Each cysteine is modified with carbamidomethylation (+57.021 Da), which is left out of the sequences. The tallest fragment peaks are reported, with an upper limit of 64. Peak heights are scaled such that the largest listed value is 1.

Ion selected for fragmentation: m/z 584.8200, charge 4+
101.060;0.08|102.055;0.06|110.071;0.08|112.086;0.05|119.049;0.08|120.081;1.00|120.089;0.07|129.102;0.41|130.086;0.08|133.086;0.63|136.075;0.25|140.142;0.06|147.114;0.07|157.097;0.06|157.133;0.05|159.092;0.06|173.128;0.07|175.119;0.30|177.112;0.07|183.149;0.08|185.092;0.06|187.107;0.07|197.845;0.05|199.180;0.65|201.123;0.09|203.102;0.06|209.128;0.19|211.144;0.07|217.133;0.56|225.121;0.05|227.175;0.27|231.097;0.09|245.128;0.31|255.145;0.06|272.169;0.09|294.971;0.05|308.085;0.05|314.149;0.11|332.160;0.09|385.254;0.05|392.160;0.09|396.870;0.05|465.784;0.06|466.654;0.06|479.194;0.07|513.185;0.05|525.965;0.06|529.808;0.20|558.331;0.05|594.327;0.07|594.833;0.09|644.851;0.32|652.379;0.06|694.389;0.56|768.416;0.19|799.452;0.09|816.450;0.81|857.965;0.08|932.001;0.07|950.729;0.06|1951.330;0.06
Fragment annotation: 175.119: y1 +R, 272.169: y2 +P, 385.254: y3 +L, 529.808: y8++, 594.327: y9++ +E, 644.851: y10++ +T, 694.389: y11++ +V, 816.450: y13++ +PF, 227.175: b2 +LL, 558.331: b5 +SPF, 255.145: y2-NH3, 652.379: y5-NH3, 799.452: y6-NH3, 199.180: a2, 157.097: int(SP-CO), 173.128: int(LS-CO), 183.149: int(LP-CO), 185.092: int(SP), 201.123: int(LS), 203.102: int(TE-CO), 211.144: int(LP), 217.133: int(PF-CO), 231.097: int(TE), 245.128: int(PF), 314.149: int(SPF-H2O), 332.160: int(SPF), 392.160: int(PFM(ox)), 479.194: int(SPFM(ox)), 102.055: E immonium, 112.086: R-NH3 immonium, 120.081: F immonium, 594.833: y9++ M+1
What it could be:
1. LLSPFM(ox)PFVTEELFQRLPR - 99%
Precursor mass error: +4.7 ppm | Backbone bonds with an ion: 10 of 18 | Source protein: Valine--tRNA ligase (VARS1, P26640) | Taxon: Homo sapiens

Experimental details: Species: Homo sapiens. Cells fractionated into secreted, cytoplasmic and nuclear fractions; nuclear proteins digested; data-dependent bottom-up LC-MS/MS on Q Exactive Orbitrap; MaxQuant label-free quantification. The sample: material: primary fibroblasts; treatment: untreated control; extract: nuclear protein fraction; method: LC-MS/MS Q Exactive, data-dependent, label-free. Protein digestion was performed with trypsin. Fragmentation mode: HCD.